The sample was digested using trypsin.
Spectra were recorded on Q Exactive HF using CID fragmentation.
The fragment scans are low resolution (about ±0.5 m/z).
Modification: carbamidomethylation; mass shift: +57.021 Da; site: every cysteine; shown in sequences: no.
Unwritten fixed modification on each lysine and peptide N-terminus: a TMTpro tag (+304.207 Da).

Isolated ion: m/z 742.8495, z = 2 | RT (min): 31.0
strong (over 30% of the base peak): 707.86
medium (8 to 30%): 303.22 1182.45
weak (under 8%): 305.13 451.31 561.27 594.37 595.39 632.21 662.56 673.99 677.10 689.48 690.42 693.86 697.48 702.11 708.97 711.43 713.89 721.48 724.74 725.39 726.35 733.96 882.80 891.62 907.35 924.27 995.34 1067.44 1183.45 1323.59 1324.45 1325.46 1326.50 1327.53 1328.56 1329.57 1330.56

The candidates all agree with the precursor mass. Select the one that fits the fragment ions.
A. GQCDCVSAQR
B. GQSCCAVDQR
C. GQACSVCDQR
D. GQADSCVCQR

Option C.

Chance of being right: 99%
Annotation: {"y2": 303.22, "b8": 1182.45, "parent-H2O^2+": 733.96, "b8 isotope": 1183.45}